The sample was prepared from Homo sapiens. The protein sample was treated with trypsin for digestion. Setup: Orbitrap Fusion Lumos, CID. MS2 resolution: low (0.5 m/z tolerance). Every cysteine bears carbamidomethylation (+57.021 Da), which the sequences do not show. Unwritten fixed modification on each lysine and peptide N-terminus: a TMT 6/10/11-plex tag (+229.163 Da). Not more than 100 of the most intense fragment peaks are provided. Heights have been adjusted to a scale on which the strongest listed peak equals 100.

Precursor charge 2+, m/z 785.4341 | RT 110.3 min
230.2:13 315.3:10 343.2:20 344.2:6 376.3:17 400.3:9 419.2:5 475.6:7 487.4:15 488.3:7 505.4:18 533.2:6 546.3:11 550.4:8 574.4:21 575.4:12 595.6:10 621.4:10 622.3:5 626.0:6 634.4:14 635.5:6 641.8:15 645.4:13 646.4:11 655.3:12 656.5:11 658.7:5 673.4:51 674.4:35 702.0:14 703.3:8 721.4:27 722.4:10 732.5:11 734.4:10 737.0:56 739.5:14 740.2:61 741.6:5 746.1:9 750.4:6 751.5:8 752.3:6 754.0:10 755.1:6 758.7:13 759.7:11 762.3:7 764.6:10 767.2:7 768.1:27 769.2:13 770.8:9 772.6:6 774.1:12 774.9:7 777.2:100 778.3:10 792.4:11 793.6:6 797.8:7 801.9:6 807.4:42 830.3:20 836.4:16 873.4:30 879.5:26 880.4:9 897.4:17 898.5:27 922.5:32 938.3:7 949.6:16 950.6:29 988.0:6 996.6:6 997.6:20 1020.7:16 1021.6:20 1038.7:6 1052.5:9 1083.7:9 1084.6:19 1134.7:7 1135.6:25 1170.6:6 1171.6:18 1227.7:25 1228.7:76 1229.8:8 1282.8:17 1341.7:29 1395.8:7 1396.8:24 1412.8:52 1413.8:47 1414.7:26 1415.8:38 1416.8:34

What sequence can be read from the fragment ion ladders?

Converting the precursor at m/z 785.4341 (2+) to neutral mass gives 1568.854 Da.

y ions, from the C-terminus, starting at water plus a proton (19.018):
y 550.4: +531.4 = an unread stretch
y 621.4: +71.0 = A
y 897.4: +276.0 = a gap that fits E + F, or E + M(+15.99), or L/I + Y (order open)
y 996.6: +99.2 = V
y 1083.7: +87.1 = S
y 1170.6: +86.9 = S
y 1227.7: +57.1 = G
What remains between the final y ion and the whole peptide (MH+)? 342.2 = L/I with the terminal +229.16

The b series goes from the N-terminus, and its starting value is a proton (1.007):
b1 343.2: +342.2 = L/I with the terminal +229.16
b2 400.3: +57.1 = G
b3 487.4: +87.1 = S
b4 574.4: +87.0 = S
b5 673.4: +99.0 = V
b7 949.6: +276.2 = a gap that fits E + F, or E + M(+15.99), or L/I + Y (order open)
b8 1020.7: +71.1 = A
b9 1134.7: +114.0 = N
b11 1395.8: +261.1 = a gap that fits C(+57.02) + T, or F + N, or M(+15.99) + N (order open)
Interval from the last b ion to the full peptide (MH+ less H2O): 156.1 = R

The steps fix LGSSV<gap 276.2>AN<gap 261.1>R, where a mass stands for residues that they leave open. Any L could be I.

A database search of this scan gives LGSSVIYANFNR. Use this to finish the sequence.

The gap of 276.2 is IY, calculated 276.147.
The gap of 261.1 is FN, calculated 261.111.
Calculated mass 1568.851 Da; observed 1568.854 Da.

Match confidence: 99%
Identified fragments:
* 550.4 = y4+
* 621.4 = y5+
* 897.4 = y7+
* 996.6 = y8+
* 1083.7 = y9+
* 1170.6 = y10+
* 1227.7 = y11+
* 343.2 = b1+
* 400.3 = b2+
* 487.4 = b3+
* 574.4 = b4+
* 673.4 = b5+
* 949.6 = b7+
* 1020.7 = b8+
* 1134.7 = b9+
* 1395.8 = b11+
* 419.2 = y3-NH3+
* 767.2 = y6-NH3+
* 655.3 = b5-H2O+
* 315.3 = a1+
* 546.3 = a4+
* 645.4 = a5+
* 488.3 = b3+ 13C
* 622.3 = y5+ 13C